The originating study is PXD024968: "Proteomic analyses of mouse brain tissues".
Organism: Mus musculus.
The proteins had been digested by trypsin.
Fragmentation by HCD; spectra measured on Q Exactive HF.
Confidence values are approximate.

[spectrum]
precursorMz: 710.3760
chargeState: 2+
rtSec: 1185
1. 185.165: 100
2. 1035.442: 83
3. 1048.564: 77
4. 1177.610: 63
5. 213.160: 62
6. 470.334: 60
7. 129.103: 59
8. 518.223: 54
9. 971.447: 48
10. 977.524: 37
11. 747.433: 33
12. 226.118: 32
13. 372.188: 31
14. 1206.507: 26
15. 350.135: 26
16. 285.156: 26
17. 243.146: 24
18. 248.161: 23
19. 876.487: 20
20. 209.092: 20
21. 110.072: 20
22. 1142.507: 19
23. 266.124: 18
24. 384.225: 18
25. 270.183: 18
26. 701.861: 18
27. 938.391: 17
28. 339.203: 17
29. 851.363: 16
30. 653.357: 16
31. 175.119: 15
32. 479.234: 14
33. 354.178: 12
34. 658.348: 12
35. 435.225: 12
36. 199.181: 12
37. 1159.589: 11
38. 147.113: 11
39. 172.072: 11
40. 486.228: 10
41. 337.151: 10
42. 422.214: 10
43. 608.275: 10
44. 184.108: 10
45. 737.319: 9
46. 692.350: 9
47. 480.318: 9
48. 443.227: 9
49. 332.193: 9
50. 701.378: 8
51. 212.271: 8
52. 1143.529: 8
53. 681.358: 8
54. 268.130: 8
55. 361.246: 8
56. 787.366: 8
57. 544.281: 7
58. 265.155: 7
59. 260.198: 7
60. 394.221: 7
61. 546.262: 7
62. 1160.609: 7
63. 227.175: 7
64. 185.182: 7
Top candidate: NKEATEGTTVTLR
How sure: 0.99
Competing matches: nothing close
Mass error: +0.7 ppm; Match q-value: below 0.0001; Protein match: Obscurin (Obscn, A2AAJ9); Protein's organism: Mus musculus; Measured neutral mass: 1418.737 Da
Peak identities: y1 (175.119), b2-NH3 (226.118), b2 (243.146), b3-H2O (354.178), b3 (372.188), b4 (443.227), b5 (544.281), y12 2+ (653.357), precursor-H2O 2+ (701.378), precursor-NH3 2+ (701.861), y7 (747.433), y8 (876.487), y9 (977.524), y10 (1048.564), y11-H2O (1159.589), y11 (1177.610)
Probably mixed in: VLGNPSNEEM(+15.99)NAK (2+), giving y1 (147.113), b2 (213.160), b3 (270.183), y3 (332.193), b4 (384.225), y5 (608.275), y6 (737.319), y7 (851.363), y8 (938.391), y9 (1035.442), y11 (1206.507)